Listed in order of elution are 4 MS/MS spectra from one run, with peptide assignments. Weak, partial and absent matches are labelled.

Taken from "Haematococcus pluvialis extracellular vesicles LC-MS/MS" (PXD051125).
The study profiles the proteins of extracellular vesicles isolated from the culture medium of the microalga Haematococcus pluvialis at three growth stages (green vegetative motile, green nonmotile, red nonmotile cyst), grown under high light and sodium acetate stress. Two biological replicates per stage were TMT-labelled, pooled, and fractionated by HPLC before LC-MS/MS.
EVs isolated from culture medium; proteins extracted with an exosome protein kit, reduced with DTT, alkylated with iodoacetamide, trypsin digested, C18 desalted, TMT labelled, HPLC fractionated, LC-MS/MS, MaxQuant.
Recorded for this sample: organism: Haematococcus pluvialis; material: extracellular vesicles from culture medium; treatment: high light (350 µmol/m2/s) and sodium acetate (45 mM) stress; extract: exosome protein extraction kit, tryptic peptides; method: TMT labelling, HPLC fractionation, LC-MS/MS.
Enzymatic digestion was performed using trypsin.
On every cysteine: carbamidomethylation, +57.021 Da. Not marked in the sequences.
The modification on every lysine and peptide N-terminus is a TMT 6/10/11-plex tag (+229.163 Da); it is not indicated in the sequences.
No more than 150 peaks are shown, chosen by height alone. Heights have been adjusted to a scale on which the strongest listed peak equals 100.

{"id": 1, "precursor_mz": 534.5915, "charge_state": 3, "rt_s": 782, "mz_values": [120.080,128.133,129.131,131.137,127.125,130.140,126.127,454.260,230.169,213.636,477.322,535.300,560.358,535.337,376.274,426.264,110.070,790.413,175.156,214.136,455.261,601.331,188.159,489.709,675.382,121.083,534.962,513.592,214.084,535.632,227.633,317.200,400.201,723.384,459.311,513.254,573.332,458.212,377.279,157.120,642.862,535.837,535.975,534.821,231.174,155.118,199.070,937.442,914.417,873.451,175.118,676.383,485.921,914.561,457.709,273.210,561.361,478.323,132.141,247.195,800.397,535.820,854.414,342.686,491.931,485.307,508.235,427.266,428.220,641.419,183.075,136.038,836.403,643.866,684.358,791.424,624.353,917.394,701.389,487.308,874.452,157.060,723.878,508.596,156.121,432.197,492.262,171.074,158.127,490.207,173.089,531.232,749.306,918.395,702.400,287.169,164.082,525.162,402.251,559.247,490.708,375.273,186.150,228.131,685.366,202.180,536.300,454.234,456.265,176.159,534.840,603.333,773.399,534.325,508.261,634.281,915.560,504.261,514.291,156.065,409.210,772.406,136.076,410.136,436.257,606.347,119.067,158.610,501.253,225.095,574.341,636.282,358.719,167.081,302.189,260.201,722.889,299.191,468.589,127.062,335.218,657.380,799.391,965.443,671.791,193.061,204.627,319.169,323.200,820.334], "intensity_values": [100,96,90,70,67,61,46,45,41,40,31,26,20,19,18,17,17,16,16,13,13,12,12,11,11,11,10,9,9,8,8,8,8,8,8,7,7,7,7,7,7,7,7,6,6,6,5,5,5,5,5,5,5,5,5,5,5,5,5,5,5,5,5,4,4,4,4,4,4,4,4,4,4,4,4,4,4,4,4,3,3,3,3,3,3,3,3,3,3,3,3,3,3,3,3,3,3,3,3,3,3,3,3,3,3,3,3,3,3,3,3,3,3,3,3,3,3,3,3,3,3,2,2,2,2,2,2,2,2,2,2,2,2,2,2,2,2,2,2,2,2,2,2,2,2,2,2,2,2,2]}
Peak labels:
110.070,Imm-H
120.080,Imm-F
121.083,Imm-F M+1
126.127,tag reporter
127.125,tag reporter
128.133,tag reporter
129.131,tag reporter
130.140,tag reporter
131.137,tag reporter
132.141,tag reporter M+1
227.633,b_2++
230.169,tag ion
231.174,tag ion M+1
317.200,b_1+
376.274,y_1+
377.279,y_1+ M+1
410.136,internal-FM[Oxidation]D
426.264,a_2+
427.266,a_2+ M+1
432.197,b_5++
454.260,b_2+
455.261,b_2+ M+1
456.265,b_2+ M+2
459.311,y_2-H2O+
477.322,y_2+
478.323,y_2+ M+1
489.709,b_6++
490.207,b_6++ M+1
490.708,b_6++ M+2
525.162,internal-FM[Oxidation]DD
560.358,y_3-CH4SO+
561.361,y_3-CH4SO+ M+1
573.332,a_3+
574.341,a_3+ M+1
601.331,b_3+
606.347,y_3-H2O+
624.353,y_3+
634.281,y_8-H2O++
675.382,y_4-CH4SO+
676.383,y_4-CH4SO+ M+1
684.358,b_4-CH4SO+
685.366,b_4-CH4SO+ M+1
790.413,y_5-CH4SO+
799.391,b_5-CH4SO+
836.403,y_5-H2O+
854.414,y_5+
914.417,b_6-CH4SO+
937.442,y_6-CH4SO+
Peptide call: SHFM[Oxidation]DDM[Oxidation]TK
Reliability: almost certain

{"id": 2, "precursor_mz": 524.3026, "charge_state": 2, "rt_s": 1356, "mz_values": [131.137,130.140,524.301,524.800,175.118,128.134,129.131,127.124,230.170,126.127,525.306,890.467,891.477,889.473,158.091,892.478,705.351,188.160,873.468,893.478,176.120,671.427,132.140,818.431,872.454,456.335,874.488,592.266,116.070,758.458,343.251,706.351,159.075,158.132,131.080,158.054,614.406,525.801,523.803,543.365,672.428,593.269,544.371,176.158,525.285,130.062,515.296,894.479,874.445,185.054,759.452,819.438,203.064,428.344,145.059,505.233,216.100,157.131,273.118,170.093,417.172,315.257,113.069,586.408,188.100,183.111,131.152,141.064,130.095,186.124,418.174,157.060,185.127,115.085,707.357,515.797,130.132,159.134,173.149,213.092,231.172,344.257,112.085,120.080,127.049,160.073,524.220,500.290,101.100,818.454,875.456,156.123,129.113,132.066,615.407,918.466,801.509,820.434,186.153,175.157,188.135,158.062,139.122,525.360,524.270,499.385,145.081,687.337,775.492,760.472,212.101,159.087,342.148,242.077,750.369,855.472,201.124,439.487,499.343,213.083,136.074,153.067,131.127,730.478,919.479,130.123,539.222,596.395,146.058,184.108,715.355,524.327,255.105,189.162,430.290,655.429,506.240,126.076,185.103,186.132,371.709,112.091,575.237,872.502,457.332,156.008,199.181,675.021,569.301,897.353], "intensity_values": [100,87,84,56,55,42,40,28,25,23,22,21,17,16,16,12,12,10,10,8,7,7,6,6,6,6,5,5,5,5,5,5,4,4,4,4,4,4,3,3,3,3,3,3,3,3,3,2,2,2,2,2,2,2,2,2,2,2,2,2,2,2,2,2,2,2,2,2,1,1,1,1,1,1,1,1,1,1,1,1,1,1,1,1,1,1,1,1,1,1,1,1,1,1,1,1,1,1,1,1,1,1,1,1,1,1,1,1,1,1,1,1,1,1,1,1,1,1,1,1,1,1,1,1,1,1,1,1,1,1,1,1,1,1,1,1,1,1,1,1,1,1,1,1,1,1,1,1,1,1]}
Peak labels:
112.085,Imm-R-NH3
126.127,tag reporter
127.049,internal-GS-H2O
127.124,tag reporter
128.134,tag reporter
129.113,Imm-R
129.131,tag reporter
130.132,tag reporter
130.140,tag reporter
131.080,internal-SA-CO
131.137,tag reporter
132.140,tag reporter M+1
141.064,internal-SA-H2O
145.059,internal-GS
158.091,y_1-NH3+
159.075,internal-SA
175.118,y_1+
176.120,y_1+ M+1
183.111,internal-LS-H2O
185.054,internal-SD-H2O
201.124,internal-LS
203.064,internal-SD
230.170,tag ion
231.172,tag ion M+1
273.118,y_2-NH3+
315.257,a_1+
343.251,b_1+
344.257,b_1+ M+1
417.172,y_4-NH3+
428.344,a_2+
456.335,b_2+
505.233,y_5+
506.240,y_5+ M+1
515.296,precursor-H2O++
515.797,precursor-H2O++ M+1
524.301,precursor++
524.800,precursor++ M+1
525.306,precursor++ M+2
543.365,b_3+
575.237,y_6-NH3+
586.408,a_4+
592.266,y_6+
593.269,y_6+ M+1
596.395,b_4-H2O+
614.406,b_4+
615.407,b_4+ M+1
671.427,b_5+
672.428,b_5+ M+1
687.337,y_7-H2O+
705.351,y_7+
706.351,y_7+ M+1
707.357,y_7+ M+2
758.458,b_6+
855.472,b_7-H2O+
Peptide call: LLSAGSDR
Reliability: highly likely

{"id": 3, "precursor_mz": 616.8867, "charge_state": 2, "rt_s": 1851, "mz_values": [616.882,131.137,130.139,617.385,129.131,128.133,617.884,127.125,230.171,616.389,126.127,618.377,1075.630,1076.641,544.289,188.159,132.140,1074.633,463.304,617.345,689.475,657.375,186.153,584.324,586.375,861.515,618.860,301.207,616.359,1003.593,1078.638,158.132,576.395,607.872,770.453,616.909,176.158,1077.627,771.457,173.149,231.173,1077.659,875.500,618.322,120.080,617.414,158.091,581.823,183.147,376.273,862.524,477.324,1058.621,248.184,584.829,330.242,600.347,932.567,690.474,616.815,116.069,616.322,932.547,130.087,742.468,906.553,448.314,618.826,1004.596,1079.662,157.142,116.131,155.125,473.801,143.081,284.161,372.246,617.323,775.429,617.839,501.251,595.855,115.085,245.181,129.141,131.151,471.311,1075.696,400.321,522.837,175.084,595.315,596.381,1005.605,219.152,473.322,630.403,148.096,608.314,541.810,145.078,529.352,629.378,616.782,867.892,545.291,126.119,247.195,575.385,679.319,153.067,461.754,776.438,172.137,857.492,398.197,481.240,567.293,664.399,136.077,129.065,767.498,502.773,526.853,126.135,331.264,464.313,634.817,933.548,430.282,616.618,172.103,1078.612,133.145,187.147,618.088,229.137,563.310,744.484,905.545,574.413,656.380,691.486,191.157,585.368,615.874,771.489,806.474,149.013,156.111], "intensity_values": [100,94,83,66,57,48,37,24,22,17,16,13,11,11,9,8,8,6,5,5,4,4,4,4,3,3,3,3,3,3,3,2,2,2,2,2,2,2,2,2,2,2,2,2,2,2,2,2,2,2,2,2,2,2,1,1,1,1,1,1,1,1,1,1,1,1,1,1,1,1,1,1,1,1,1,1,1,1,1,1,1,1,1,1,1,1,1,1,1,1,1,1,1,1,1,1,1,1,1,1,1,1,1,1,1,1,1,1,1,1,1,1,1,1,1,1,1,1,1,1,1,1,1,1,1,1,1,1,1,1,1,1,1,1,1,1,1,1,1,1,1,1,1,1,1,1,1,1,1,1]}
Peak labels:
126.119,tag reporter
126.127,tag reporter
126.135,tag reporter
127.125,tag reporter
128.133,tag reporter
129.131,tag reporter
129.141,tag reporter
130.139,tag reporter
131.137,tag reporter
131.151,tag reporter
132.140,tag reporter M+1
133.145,tag reporter M+2
230.171,tag ion
231.173,tag ion M+1
301.207,b_1+
372.246,b_2+
376.273,y_1+
463.304,y_2+
544.289,b_4+
545.291,b_4+ M+1
576.395,y_3+
607.872,precursor-H2O++
616.882,precursor++
629.378,a_5+
657.375,b_5+
689.475,y_4+
690.474,y_4+ M+1
742.468,a_6+
770.453,b_6+
771.457,b_6+ M+1
857.492,b_7+
861.515,y_6+
862.524,y_6+ M+1
932.567,y_7+
Peptide call: AAGDLLSK
Reliability: more likely than not

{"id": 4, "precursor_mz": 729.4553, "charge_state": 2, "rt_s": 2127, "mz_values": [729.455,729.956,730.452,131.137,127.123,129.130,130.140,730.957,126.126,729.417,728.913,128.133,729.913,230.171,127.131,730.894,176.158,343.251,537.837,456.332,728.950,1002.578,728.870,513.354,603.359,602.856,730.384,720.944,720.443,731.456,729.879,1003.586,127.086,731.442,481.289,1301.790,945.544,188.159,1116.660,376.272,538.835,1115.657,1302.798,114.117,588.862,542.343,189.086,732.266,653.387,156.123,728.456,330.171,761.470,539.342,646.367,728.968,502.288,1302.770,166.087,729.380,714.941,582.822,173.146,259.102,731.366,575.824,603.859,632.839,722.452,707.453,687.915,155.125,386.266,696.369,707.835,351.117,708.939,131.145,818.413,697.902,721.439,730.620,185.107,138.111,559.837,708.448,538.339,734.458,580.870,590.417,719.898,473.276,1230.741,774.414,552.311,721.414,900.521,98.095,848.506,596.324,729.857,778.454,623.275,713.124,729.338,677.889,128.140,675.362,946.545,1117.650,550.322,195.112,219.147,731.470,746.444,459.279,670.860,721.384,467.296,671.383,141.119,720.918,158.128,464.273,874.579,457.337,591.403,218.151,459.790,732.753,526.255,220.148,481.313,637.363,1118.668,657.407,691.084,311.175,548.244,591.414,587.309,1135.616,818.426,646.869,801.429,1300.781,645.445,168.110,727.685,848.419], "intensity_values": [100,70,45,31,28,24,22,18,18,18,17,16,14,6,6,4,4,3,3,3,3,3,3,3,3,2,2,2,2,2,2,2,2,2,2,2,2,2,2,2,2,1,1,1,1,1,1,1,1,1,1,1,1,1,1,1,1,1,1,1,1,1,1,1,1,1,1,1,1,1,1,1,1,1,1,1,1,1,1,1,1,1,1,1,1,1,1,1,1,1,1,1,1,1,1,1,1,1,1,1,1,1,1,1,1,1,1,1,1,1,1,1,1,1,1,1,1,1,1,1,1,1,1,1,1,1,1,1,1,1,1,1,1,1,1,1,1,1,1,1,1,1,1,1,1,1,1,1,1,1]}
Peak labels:
126.126,tag reporter
127.123,tag reporter
127.131,tag reporter
128.133,tag reporter
128.140,tag reporter
129.130,tag reporter
130.140,tag reporter
131.137,tag reporter
131.145,tag reporter
259.102,internal-NGS
343.251,b_1+
376.272,y_1+
456.332,b_2+
457.337,b_2+ M+1
464.273,y_7-H2O++
473.276,y_7++
513.354,b_3+
720.443,precursor-H2O++
720.944,precursor-NH3++
721.439,precursor-NH3++ M+1
729.455,precursor++
734.458,y_5+
848.506,y_6+
945.544,y_7+
946.545,y_7+ M+1
1002.578,y_8+
1003.586,y_8+ M+1
1115.657,y_9+
1116.660,y_9+ M+1
Peptide call: LLGPNGSTLK
Reliability: highly likely